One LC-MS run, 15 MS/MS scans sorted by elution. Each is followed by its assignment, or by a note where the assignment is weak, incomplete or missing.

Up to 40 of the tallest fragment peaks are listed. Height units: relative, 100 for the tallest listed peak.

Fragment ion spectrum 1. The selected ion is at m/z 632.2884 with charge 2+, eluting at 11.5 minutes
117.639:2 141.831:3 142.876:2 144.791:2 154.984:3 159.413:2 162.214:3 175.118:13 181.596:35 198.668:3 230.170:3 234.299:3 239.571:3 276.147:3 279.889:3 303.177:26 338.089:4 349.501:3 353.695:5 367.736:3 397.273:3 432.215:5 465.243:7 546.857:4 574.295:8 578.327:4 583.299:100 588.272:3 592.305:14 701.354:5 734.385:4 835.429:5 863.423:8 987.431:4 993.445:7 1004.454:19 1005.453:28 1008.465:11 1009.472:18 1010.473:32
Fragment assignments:
m/z 175.12: y1
m/z 303.18: y2
m/z 432.22: y3
m/z 465.24: b1
m/z 578.33: b2
m/z 588.27: y5-H3PO4
m/z 701.35: y6-H3PO4
m/z 734.39: b4-H3PO4
m/z 863.42: b5-H3PO4
m/z 583.30: precursor-H3PO4++
Hits: {"(+304.21)-C(+57.02)LSS(+79.97)EQR": "fair", "(+304.21)-C(+57.02)LS(+79.97)SEQR": "speculative"}
Species: Mus musculus

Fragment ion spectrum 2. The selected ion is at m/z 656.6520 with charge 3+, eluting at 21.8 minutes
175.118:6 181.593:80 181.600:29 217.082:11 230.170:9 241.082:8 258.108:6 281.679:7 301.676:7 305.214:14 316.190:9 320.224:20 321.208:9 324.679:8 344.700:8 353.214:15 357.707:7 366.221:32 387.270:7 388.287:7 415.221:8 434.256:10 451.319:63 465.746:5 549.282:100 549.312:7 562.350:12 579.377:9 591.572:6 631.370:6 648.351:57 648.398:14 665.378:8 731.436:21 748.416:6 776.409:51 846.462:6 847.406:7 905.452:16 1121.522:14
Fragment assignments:
m/z 451.32: y1
m/z 579.38: y2
m/z 434.26: b1
m/z 549.28: b2
m/z 648.35: b3
m/z 776.41: b4
m/z 905.45: b5
m/z 1121.52: b7
m/z 562.35: y2-NH3
m/z 281.68: y2-NH3++
m/z 648.40: y3-H3PO4
m/z 748.42: a4
m/z 217.08: int TD
m/z 258.11: int QE
m/z 305.21: cleaved tag
Hits: {"(+304.21)-EDVQETDTS(+79.97)QK(+304.21)": "good", "(+304.21)-EDVQETDT(+79.97)SQK(+304.21)": "speculative"}
Formula: C66[13C]14H133N16[15N]4O34P

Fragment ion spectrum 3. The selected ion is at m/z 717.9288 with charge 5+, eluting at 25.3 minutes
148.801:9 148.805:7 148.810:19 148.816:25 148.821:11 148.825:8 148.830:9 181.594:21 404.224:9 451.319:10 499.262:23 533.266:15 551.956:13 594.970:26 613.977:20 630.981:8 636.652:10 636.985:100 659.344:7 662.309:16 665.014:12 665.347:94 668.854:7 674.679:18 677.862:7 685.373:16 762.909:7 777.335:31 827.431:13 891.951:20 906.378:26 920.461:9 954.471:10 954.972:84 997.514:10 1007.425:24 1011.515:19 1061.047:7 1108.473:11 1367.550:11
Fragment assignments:
m/z 404.22: y3
m/z 533.27: y4
m/z 662.31: y5
m/z 777.34: y6
m/z 906.38: y7
m/z 1007.43: y8
m/z 1108.47: y9
m/z 1367.55: y12
m/z 762.91: b7++
m/z 827.43: b8++
m/z 551.96: b8+++
m/z 891.95: b9++
m/z 594.97: b9+++
m/z 920.46: b10++
m/z 613.98: b10+++
m/z 954.97: b11-H3PO4++
m/z 1011.52: b12-H3PO4++
m/z 1061.05: b13-H3PO4++
Hits: {"(+304.21)-K(+304.21)REDEEEEEGS(+79.97)IVN(+0.98)GSTTEDEEQTR": "good"}
Formula: C129[13C]14H232N35[15N]4O65P | Species: Mus musculus

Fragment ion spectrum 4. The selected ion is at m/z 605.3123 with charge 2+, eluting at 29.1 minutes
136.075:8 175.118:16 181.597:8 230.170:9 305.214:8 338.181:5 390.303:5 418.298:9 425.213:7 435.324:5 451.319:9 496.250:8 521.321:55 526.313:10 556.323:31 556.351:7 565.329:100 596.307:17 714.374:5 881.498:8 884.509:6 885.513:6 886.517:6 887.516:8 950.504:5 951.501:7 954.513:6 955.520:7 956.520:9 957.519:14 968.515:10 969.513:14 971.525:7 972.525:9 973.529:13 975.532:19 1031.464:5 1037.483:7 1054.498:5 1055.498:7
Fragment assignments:
m/z 175.12: y1
m/z 338.18: y2
m/z 425.21: y3
m/z 418.30: b1
m/z 390.30: a1
m/z 556.32: precursor-H3PO4++
m/z 596.31: precursor-H2O++
m/z 136.08: Y immonium
m/z 305.21: cleaved tag
Hits: {"(+304.21)-LS(+79.97)SLSYR": "speculative", "(+304.21)-LSS(+79.97)LSYR": "speculative"}

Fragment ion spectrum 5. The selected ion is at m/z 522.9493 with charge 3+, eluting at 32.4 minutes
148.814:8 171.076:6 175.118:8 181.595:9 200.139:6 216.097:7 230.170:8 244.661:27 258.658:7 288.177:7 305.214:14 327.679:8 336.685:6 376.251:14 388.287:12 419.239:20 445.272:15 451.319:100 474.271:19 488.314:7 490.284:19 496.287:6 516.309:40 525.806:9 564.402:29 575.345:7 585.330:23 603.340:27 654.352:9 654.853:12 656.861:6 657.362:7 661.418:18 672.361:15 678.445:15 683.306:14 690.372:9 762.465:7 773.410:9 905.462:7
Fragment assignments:
m/z 451.32: y1
m/z 564.40: y2
m/z 678.45: y3
m/z 376.25: b1
m/z 661.42: y3-NH3
m/z 762.47: y4-NH3
m/z 445.27: b2-H3PO4
m/z 516.31: b3-H3PO4
m/z 603.34: b4-H3PO4
m/z 683.31: b4-H2O
m/z 690.37: b5-H3PO4
m/z 905.46: b7-H3PO4
m/z 490.28: precursor-H3PO4+++
m/z 216.10: int TN
m/z 305.21: cleaved tag
Hits: {"(+304.21)-AS(+79.97)ASSTNLK(+304.21)": "firm"}
Formula: C51[13C]14H114N13[15N]4O24P

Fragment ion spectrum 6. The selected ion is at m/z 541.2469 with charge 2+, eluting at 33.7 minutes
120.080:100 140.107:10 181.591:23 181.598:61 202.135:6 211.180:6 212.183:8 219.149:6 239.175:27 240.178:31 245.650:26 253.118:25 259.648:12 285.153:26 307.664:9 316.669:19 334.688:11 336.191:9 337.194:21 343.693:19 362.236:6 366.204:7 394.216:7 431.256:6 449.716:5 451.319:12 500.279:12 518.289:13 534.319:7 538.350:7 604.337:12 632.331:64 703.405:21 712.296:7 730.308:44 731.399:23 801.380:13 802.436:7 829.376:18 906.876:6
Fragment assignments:
m/z 253.12: y2
m/z 362.24: b1
m/z 730.31: b4
m/z 829.38: b5
m/z 431.26: b2-H3PO4
m/z 518.29: b3-H3PO4
m/z 632.33: b4-H3PO4
m/z 712.30: b4-H2O
m/z 731.40: b5-H3PO4
m/z 801.38: a5
m/z 120.08: F immonium
Hits: {"(+304.21)-GS(+79.97)SNVFS": "good", "(+304.21)-GSS(+79.97)NVFS": "speculative"}
Formula: C37[13C]7H70N9[15N]2O18P

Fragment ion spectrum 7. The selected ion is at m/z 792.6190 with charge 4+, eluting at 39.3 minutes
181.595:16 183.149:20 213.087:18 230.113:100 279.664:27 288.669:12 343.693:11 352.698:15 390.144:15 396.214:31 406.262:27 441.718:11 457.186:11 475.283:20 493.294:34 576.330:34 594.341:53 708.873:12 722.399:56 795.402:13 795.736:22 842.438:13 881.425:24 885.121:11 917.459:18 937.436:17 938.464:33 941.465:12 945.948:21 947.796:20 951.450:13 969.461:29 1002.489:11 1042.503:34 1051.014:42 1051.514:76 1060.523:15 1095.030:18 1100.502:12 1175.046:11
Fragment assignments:
m/z 230.11: y2
m/z 390.14: y3
m/z 406.26: b1
m/z 493.29: b2
m/z 594.34: b3
m/z 722.40: b4
m/z 969.46: b6
m/z 213.09: y2-NH3
m/z 881.43: y17-H3PO4++
m/z 1002.49: y19-H3PO4++
m/z 1051.01: y20-H3PO4++
m/z 475.28: b2-H2O
m/z 576.33: b3-H2O
m/z 951.45: b6-H2O
m/z 941.47: a6
m/z 457.19: int PQAC(+57.02)
m/z 1051.51: y20-H3PO4++ isotope
Hits: {"(+304.21)-TSTQC(+57.02)SPLESTGTRPPRPGS(+79.97)PQAC(+57.02)PN": "fair"}

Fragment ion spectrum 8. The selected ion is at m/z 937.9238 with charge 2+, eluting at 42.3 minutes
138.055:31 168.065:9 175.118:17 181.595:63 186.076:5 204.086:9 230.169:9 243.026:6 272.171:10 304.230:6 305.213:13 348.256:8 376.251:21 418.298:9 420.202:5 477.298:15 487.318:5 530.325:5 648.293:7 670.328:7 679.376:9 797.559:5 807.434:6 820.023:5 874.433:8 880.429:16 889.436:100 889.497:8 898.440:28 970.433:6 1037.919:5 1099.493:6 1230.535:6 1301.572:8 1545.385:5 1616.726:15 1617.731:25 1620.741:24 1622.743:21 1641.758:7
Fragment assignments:
m/z 175.12: y1
m/z 670.33: y5
m/z 376.25: b1
m/z 477.30: b2
m/z 679.38: b4
m/z 807.43: b5
m/z 970.43: y9-H3PO4
m/z 530.33: b3-H2O
m/z 348.26: a1
m/z 305.21: cleaved tag
Hits: {"(+304.21)-ATAMQSSGS(+79.97)FNYAR": "speculative", "(+304.21)-ATAMQSS(+79.97)GSFNYAR": "speculative", "(+304.21)-ATAMQS(+79.97)SGSFNYAR": "speculative"}
Species: Mus musculus

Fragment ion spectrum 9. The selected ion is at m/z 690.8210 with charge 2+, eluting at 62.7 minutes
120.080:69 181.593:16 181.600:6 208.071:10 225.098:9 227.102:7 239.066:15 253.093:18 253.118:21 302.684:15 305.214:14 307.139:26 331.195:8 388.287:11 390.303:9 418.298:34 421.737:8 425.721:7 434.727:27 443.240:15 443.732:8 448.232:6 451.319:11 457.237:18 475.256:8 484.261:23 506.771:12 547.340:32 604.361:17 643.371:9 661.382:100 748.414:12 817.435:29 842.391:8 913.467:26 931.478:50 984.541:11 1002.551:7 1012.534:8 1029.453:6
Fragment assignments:
m/z 253.12: y2
m/z 418.30: b1
m/z 547.34: b2
m/z 604.36: b3
m/z 661.38: b4
m/z 748.41: b5
m/z 1029.45: b7
m/z 643.37: b4-H2O
m/z 817.44: b6-H3PO4
m/z 931.48: b7-H3PO4
m/z 390.30: a1
m/z 120.08: F immonium
m/z 305.21: cleaved tag
Hits: {"(+304.21)-IEGGSS(+79.97)NVFS": "good"}
Formula: C50[13C]7H91N12[15N]2O23P

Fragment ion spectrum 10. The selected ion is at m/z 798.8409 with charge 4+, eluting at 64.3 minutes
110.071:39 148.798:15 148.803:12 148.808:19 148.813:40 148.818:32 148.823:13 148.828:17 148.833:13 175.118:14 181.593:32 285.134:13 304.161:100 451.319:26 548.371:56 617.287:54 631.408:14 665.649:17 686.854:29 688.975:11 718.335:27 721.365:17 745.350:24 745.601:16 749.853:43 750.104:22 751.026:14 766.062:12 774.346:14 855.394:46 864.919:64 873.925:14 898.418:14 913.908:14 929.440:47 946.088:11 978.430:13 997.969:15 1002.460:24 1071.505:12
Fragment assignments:
m/z 175.12: y1
m/z 304.16: y2
m/z 617.29: y5
m/z 718.34: y6
m/z 855.39: y7
m/z 1002.46: y8
m/z 686.85: b9-H3PO4++
m/z 913.91: b13-H3PO4++
m/z 978.43: b14-H3PO4++
m/z 774.35: precursor-H3PO4++++
m/z 110.07: H immonium
Hits: {"(+304.21)-NLS(+79.97)ELEREDST(+79.97)AN(+0.98)EHFHTPTDER": "good"}
Formula: C120[13C]7H197N35[15N]2O55P2

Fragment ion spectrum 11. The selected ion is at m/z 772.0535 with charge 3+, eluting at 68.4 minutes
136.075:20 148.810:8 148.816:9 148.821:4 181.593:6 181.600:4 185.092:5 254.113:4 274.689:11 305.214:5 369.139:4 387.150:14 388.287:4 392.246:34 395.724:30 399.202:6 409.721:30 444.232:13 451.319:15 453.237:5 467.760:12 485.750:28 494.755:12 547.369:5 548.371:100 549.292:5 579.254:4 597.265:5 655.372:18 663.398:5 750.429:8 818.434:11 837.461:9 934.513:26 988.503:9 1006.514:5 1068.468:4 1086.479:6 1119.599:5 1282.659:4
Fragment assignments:
m/z 451.32: y1
m/z 548.37: y2
m/z 274.69: y2++
m/z 663.40: y3
m/z 750.43: y4
m/z 837.46: y5
m/z 934.51: y6
m/z 467.76: y6++
m/z 549.29: y7++
m/z 392.25: b1
m/z 655.37: b4-H3PO4
m/z 818.43: b5-H3PO4
m/z 1006.51: b7-H3PO4
m/z 1086.48: b7-H2O
m/z 1119.60: b8-H3PO4
m/z 1282.66: b9-H3PO4
m/z 185.09: int PS
m/z 387.15: int PSSD
m/z 136.08: Y immonium
m/z 305.21: cleaved tag
Hits: {"(+304.21)-SPPS(+79.97)YSTLYPSSDPK(+304.21)": "good"}
Formula: C89[13C]14H159N18[15N]4O35P | Species: Mus musculus

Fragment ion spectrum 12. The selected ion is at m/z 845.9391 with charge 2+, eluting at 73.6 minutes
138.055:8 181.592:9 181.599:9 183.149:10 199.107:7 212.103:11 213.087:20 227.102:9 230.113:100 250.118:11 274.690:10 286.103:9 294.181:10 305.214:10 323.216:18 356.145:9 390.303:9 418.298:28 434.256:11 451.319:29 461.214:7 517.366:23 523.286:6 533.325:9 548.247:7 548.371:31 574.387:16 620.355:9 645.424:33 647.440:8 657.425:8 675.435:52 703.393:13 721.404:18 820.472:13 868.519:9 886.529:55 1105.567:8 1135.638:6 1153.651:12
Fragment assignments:
m/z 230.11: y2
m/z 418.30: b1
m/z 517.37: b2
m/z 574.39: b3
m/z 675.44: b4
m/z 886.53: b6
m/z 212.10: y2-H2O
m/z 213.09: y2-NH3
m/z 523.29: y5-H3PO4
m/z 657.43: b4-H2O
m/z 868.52: b6-H2O
m/z 1153.65: b9-H3PO4
m/z 390.30: a1
m/z 647.44: a4
m/z 199.11: int TP
m/z 305.21: cleaved tag
Hits: {"(+304.21)-LVGTPNPST(+79.97)PLPN": "good", "(+304.21)-LVGTPNPS(+79.97)TPLPN": "speculative"}
Formula: C66[13C]7H121N16[15N]2O25P | Species: Mus musculus

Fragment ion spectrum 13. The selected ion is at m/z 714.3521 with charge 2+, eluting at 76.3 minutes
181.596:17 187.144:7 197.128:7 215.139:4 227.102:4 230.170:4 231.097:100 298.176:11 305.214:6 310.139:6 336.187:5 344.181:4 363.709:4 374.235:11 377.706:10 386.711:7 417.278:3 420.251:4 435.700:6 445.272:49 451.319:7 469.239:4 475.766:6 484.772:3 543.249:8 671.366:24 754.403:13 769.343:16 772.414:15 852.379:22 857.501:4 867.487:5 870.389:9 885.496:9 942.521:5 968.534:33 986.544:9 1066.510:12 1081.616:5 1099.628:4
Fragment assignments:
m/z 231.10: y2
m/z 344.18: y3
m/z 543.25: b2
m/z 769.34: b4
m/z 870.39: b5
m/z 445.27: b2-H3PO4
m/z 671.37: b4-H3PO4
m/z 772.41: b5-H3PO4
m/z 852.38: b5-H2O
m/z 885.50: b6-H3PO4
m/z 986.54: b7-H3PO4
m/z 1066.51: b7-H2O
m/z 1099.63: b8-H3PO4
m/z 187.14: int TL-CO
m/z 197.13: int TL-H2O
m/z 215.14: int TL
m/z 227.10: int PE
m/z 305.21: cleaved tag
Hits: {"(+304.21)-S(+79.97)APETLTLPD": "firm"}
Formula: C53[13C]7H100N11[15N]2O24P | Species: Mus musculus

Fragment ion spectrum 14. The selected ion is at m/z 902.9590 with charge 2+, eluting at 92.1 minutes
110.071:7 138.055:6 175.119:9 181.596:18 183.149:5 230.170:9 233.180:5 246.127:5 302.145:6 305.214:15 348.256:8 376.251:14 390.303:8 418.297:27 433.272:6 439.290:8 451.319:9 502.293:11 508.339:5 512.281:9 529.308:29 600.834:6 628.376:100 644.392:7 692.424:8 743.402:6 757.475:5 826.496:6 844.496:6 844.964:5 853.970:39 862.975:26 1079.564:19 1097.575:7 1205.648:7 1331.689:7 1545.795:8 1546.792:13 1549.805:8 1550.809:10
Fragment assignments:
m/z 175.12: y1
m/z 529.31: y5
m/z 628.38: y6
m/z 743.40: y7
m/z 1205.65: y11
m/z 376.25: b1
m/z 433.27: b2
m/z 302.15: y3-NH3
m/z 512.28: y5-NH3
m/z 1331.69: y13-H3PO4
m/z 502.29: b3-H3PO4
m/z 1079.56: b8-H3PO4
m/z 348.26: a1
m/z 853.97: precursor-H3PO4++
m/z 305.21: cleaved tag
Hits: {"(+304.21)-AGS(+79.97)TFTIDVPISGR": "firm"}
Formula: C70[13C]7H127N18[15N]2O27P | Species: Mus musculus

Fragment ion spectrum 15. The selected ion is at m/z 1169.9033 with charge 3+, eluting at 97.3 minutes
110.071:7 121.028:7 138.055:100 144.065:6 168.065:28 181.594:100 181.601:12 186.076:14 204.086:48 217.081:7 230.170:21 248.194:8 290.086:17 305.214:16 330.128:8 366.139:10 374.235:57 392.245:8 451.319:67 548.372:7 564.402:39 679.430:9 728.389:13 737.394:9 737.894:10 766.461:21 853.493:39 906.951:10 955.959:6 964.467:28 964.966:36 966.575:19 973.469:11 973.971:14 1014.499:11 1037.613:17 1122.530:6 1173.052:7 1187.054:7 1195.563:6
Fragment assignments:
m/z 451.32: y1
m/z 564.40: y2
m/z 679.43: y3
m/z 766.46: y4
m/z 853.49: y5
m/z 966.58: y6
m/z 1037.61: y7
m/z 728.39: b10-H3PO4++
m/z 906.95: b13-H3PO4++
m/z 964.47: b14-H3PO4++
m/z 330.13: int EEA
m/z 305.21: cleaved tag
m/z 964.97: b14-H3PO4++ isotope
Hits: {"(+304.21)-S(+79.97)PQRPFPMIDENNDVSEEALSSDIK(+304.21) at M+1": "good"}
Formula: C135[13C]14H239N34[15N]4O54PS

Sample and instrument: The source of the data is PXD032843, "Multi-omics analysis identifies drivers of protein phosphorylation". Taxon: Mus musculus. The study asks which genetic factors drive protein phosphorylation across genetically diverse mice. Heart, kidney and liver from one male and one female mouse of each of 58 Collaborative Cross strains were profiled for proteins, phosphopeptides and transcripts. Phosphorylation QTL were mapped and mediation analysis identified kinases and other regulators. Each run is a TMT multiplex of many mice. Experimental condition: strain: Collaborative Cross strains (mixed in multiplex); material: heart; treatment: fasted 6 hours; extract: Fe-NTA phosphopeptide enrichment; multiplexed samples: male and female mice of 58 Collaborative Cross strains plus pooled reference. Proteins were cut into peptides with trypsin. Fragmentation = HCD.